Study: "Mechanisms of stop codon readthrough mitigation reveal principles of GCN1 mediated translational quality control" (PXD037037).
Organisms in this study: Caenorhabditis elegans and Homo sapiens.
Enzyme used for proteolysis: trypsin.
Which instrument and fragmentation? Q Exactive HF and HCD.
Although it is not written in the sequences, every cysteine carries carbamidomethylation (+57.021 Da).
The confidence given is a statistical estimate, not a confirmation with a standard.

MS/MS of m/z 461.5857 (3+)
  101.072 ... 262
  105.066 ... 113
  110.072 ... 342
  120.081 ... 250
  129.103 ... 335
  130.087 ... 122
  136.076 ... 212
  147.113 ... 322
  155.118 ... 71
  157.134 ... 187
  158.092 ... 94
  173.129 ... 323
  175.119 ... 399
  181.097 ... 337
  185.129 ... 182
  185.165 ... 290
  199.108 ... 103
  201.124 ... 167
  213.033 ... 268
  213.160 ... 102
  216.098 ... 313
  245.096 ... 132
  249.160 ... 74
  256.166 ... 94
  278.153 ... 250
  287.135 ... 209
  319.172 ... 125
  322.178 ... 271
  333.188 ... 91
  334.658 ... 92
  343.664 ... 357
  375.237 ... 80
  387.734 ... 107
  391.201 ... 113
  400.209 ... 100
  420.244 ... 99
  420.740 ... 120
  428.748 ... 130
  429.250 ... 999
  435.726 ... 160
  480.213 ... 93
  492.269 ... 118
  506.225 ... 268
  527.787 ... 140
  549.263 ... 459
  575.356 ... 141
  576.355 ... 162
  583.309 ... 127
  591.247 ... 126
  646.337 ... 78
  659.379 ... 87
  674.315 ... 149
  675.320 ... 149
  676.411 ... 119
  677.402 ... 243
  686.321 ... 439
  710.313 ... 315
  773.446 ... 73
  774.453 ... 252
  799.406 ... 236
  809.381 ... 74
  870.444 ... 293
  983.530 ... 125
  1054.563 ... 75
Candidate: LSQALALHSESAR - near certain
Mods: none
Monoisotopic mass: 1381.7314 Da
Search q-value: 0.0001
Source protein: Ufm1-specific protease (odr-8, Q94218)
Residues: 362-374
Organism: Caenorhabditis elegans
Order taken from the database: L1-S2, S9-E10, S11-A12
Ions assigned:
549.263	y5
686.321	y6
175.119	y1
343.664	y6 2+
110.072	H immonium
173.129	a2
870.444	y8
101.072	Q immonium
799.406	y7
287.135	int(SQA)
201.124	b2
435.726	y8 2+
527.787	y10 2+
983.530	y9
492.269	y9 2+
391.201	y7-H2O 2+
400.209	y7 2+
158.092	y1-NH3
256.166	int(ALA)
334.658	y6-H2O 2+
333.188	y3
1054.563	y10